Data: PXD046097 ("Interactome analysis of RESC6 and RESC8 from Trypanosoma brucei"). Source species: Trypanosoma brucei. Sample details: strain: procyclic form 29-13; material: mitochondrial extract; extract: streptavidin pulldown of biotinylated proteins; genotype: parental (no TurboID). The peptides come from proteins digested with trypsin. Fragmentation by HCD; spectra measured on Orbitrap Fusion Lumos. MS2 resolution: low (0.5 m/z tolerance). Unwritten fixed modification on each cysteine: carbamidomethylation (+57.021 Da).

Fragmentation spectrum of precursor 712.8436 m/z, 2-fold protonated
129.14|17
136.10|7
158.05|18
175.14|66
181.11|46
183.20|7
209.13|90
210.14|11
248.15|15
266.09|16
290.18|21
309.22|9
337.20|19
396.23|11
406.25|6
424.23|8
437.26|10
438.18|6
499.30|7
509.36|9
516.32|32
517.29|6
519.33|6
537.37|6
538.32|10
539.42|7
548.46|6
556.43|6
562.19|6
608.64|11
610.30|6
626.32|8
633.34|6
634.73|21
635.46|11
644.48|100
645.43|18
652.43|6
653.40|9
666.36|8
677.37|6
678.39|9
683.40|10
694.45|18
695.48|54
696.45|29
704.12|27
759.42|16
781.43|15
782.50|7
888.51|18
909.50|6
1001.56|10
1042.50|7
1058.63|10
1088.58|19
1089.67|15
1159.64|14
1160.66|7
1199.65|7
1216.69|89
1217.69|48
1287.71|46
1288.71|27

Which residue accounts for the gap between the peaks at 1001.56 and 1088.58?
Gap 87.02: serine (S), residue mass 87.03.

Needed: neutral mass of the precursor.
It comes to 1423.673 Da, via (m/z − 1.00728) × 2.

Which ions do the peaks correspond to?
- 175.14: y1
- 290.18: y2
- 516.32: y4
- 759.42: y6
- 888.51: y7
- 1001.56: y8
- 1088.58: y9
- 1159.64: y10
- 1216.69: y11
- 1287.71: y12
- 209.13: b2
- 266.09: b3
- 337.20: b4
- 424.23: b5
- 537.37: b6
- 666.36: b7
- 781.43: b8
- 909.50: b9
- 158.05: y1-NH3
- 499.30: y4-NH3
- 1199.65: y11-NH3
- 635.46: y12-H2O++
- 248.15: b3-H2O
- 406.25: b5-H2O
- 519.33: b6-H2O
- 181.11: a2
- 309.22: a4
- 396.23: a5
- 509.36: a6
- 644.48: y5 or y12++
- 704.12: precursor-H2O++
- 517.29: y4 M+1
- 782.50: b8 M+1
- 1089.67: y9 M+1
- 1160.66: y10 M+1
- 1217.69: y11 M+1
- 1288.71: y12 M+1

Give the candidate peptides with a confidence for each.
HAGASLEDKPEDR
Reliability: 99%
Lower-ranked matches: none found

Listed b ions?
b2, b3, b4, b5, b6, b7, b8 and b9.

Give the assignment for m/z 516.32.
That's y4 at m/z 516.32, in other words the last 4 residues (PEDR), charge 1+.

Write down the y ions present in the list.
y1, y2, y4, y6, y7, y8, y9, y10, y11 and y12.